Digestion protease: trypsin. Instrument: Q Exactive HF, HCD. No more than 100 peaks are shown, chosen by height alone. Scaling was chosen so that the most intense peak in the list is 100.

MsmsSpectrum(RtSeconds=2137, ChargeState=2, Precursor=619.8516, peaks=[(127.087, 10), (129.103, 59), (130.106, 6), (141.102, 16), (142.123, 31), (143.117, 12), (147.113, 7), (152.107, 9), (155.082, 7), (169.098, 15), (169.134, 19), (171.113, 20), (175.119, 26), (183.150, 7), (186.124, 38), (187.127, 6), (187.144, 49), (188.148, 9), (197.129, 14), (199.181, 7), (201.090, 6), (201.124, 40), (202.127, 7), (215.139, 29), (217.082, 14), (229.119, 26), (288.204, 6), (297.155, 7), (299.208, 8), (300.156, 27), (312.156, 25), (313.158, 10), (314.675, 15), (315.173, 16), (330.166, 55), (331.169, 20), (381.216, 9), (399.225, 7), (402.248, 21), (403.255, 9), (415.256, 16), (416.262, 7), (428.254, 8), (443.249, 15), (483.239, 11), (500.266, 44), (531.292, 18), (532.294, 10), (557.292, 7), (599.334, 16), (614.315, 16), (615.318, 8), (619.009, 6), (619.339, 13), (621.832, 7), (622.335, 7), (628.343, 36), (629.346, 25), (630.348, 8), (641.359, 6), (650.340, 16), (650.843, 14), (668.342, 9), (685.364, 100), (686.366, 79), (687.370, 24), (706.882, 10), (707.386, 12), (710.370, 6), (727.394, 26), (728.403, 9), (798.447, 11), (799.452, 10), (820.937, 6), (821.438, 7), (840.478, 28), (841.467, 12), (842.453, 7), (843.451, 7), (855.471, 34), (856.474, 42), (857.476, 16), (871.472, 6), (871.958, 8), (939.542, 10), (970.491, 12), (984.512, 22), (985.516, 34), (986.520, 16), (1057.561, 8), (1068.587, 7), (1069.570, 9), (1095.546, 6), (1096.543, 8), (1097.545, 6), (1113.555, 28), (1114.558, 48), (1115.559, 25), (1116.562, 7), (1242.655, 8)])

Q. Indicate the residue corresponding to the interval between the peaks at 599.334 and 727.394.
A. Subtraction gives 128.060, which matches the residue mass of glutamine (Q) (128.059).

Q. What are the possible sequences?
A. VAEVLQVPPMR (99%)

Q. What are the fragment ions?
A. y1 = 175.119; y4 = 500.266; y5 = 599.334; y6 = 727.394; y7 = 840.478; y8 = 939.542; y9 = 1068.587; b2 = 171.113; b3 = 300.156; b4 = 399.225; y4-NH3 = 483.239; y6-NH3 = 710.370; b4-H2O = 381.216; a2 = 143.117; y6 isotope = 728.403